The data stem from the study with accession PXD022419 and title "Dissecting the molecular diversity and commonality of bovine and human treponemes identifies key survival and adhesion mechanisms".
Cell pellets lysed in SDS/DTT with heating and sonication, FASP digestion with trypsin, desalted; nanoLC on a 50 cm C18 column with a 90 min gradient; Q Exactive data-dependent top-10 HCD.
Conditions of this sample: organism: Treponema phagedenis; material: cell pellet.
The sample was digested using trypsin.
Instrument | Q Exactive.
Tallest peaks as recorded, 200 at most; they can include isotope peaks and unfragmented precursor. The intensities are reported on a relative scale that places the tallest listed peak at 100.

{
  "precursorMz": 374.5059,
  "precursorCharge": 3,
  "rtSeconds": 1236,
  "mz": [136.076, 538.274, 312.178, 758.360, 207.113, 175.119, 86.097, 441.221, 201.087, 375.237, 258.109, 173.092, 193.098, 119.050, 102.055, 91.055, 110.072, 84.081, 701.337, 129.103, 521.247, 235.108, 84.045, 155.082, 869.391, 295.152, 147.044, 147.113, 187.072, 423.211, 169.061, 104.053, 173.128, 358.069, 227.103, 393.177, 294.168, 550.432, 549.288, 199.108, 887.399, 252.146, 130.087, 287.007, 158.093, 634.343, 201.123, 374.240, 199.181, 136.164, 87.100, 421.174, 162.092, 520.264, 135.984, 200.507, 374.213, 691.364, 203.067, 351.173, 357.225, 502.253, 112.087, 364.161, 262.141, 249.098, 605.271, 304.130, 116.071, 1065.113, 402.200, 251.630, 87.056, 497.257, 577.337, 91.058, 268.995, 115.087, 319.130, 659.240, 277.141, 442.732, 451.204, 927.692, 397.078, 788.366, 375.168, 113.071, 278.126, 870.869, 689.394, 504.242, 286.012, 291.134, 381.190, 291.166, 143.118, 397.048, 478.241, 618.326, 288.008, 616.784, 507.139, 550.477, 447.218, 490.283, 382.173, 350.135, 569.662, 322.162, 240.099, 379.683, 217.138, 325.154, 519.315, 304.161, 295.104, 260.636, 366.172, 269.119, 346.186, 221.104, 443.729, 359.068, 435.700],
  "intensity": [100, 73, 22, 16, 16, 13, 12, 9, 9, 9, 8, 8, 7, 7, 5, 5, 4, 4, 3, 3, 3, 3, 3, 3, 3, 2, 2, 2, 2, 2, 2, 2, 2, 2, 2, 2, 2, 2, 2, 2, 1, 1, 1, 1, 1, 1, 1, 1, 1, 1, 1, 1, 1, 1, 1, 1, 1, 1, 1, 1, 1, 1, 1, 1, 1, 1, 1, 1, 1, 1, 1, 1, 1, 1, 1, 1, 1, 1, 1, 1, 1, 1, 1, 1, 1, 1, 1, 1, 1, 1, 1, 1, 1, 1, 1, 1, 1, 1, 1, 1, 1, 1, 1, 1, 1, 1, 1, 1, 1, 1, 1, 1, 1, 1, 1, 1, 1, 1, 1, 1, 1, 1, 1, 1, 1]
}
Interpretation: YAEGYPEHR
Posterior probability: 99%
Formula: C50H68N14O16; Theoretical neutral mass: 1120.4938 Da; Mass error: +1.9 ppm; Share of listed intensity explained: 75%; Backbone bonds with an ion: 7 of 8; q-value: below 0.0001; Stretches of unproven order: Y1-A2
Assigned peaks: 175.12 [y1] | 312.18 [y2] | 441.22 [y3] | 538.27 [y4] | 701.34 [y5] | 351.17 [y5(2+)] | 758.36 [y6] | 379.68 [y6(2+)] | 887.40 [y7] | 235.11 [b2] | 421.17 [b4] | 158.09 [y1-NH3] | 294.17 [y2-H2O] | 295.15 [y2-NH3] | 423.21 [y3-H2O] | 520.26 [y4-H2O] | 521.25 [y4-NH3] | 260.64 [y4-H2O(2+)] | 869.39 [y7-H2O] | 207.11 [a2] | 393.18 [a4] | 169.06 [internal EG-H2O] | 173.09 [internal AE-CO] | 187.07 [internal EG] | 199.11 [internal PE-CO] | 201.09 [internal AE] | 227.10 [internal PE] | 240.10 [internal AEG-H2O] | 258.11 [internal AEG] | 350.14 [internal EGY] | 364.16 [internal PEH] | 84.05 [imm E-H2O] | 102.06 [imm E] | 110.07 [imm H] | 112.09 [imm R-NH3] | 136.08 [imm Y]